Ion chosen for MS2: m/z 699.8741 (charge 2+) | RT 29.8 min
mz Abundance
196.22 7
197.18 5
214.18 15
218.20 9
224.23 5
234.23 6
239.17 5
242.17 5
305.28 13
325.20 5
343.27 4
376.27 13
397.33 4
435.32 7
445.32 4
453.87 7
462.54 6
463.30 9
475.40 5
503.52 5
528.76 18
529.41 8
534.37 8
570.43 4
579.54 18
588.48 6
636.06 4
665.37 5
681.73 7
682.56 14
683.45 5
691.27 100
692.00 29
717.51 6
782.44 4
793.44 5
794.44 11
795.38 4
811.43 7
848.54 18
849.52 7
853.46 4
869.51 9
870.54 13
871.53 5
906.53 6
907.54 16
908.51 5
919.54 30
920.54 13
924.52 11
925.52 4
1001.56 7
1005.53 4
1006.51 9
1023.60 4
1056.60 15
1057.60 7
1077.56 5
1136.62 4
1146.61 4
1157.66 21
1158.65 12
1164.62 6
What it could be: {"QITHAMELVASAK": "firm, 99%"}
Mods: none | Molecular formula: C60H103N17O19S | Monoisotopic mass: 1397.7337 Da | Bonds covered: 11 of 12 | Precursor neutral mass: 1397.734 Da | Order not fixed by the main ion series: A12-K13
Fragment assignments: 214.18: a2 | 218.20: y2 | 224.23: b2-H2O | 242.17: b2 | 305.28: y3 | 325.20: b3-H2O | 343.27: b3 | 376.27: y4 | 463.30: b4-NH3 | 475.40: y5 | 528.76: y10^2+ | 534.37: b5-NH3 | 570.43: y6-H2O | 579.54: y11^2+ | 588.48: y6 | 636.06: y12^2+ | 665.37: b6-NH3 | 691.27: precursor-H2O^2+ | 717.51: y7 | 793.44: b7-H2O | 794.44: b7-NH3 | 795.38: b7-NH3 M+1 | 811.43: b7 | 848.54: y8 | 849.52: y8 M+1 | 906.53: b8-H2O | 907.54: b8-NH3 | 908.51: b8-NH3 M+1 | 919.54: y9 | 920.54: y9 M+1 | 924.52: b8 | 925.52: b8 M+1 | 1005.53: b9-H2O | 1006.51: b9-NH3 | 1023.60: b9 | 1056.60: y10 | 1057.60: y10 M+1 | 1077.56: b10-NH3 | 1157.66: y11 | 1158.65: y11 M+1 | 1164.62: b11-NH3

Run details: Sample details: organism: enrichment culture (Acetobacterium wieringae and Comamonas sp.); material: cells; medium: H2/bicarbonate minimal medium; treatment: no isoprene; time: 10 days. Digestion: trypsin. How were the spectra acquired? On Orbitrap Fusion Lumos, using HCD. The fragment scans are low resolution (about ±0.5 m/z).